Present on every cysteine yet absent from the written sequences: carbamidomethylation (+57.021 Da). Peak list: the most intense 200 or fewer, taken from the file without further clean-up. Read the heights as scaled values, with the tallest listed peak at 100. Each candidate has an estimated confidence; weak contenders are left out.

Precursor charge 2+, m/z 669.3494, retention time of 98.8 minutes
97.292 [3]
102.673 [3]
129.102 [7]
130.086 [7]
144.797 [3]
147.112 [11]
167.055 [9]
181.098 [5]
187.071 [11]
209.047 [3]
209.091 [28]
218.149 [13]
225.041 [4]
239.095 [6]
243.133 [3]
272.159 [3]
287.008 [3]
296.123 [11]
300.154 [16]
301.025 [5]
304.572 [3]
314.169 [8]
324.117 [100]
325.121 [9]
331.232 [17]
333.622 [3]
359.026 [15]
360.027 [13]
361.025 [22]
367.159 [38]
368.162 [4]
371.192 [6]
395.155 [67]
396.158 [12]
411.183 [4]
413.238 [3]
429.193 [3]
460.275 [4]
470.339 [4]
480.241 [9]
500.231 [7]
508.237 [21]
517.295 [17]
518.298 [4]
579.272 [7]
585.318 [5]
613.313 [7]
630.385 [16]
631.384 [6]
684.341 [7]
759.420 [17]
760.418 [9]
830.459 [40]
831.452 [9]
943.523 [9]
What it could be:
1) [-17.0265]-QPDALAELGELAK, 0.99
Molecular formula: C59H96N14O21 | Calculated monoisotopic mass: 1336.6874 Da | Matched intensity: 78% | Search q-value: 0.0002 | Organism: Nitrospira moscoviensis
Assignments: 147.112 -> y1, 218.149 -> y2, 331.232 -> y3, 460.275 -> y4, 517.295 -> y5, 630.385 -> y6, 759.420 -> y7, 830.459 -> y8, 209.091 -> b2, 324.117 -> b3, 395.155 -> b4, 508.237 -> b5, 579.272 -> b6, 129.102 -> y1-H2O, 130.086 -> y1-NH3, 181.098 -> a2, 296.123 -> a3, 367.159 -> a4, 480.241 -> a5, 187.071 -> internal DA, 243.133 -> internal EL, 300.154 -> internal DAL, 314.169 -> internal LAE, 371.192 -> internal DALA, 413.238 -> internal LGEL, 429.193 -> internal ELGE, 325.121 -> b3 isotope, 368.162 -> a4 isotope, 396.158 -> b4 isotope, 518.298 -> y5 isotope, 631.384 -> y6 isotope, 760.418 -> y7 isotope

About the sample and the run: Origin (species): Nitrospira moscoviensis. Recorded for this sample: run type: fraction series; strain: M-1; genome: NZ_CP011801.1; material: cells; medium: NOB mineral salts medium with nitrite; setting: membrane bioreactor, steady state; extract: soluble protein fraction, high pH reversed-phase fractionated; fraction: high pH fraction 3. Protease: trypsin. These spectra were measured on Q Exactive.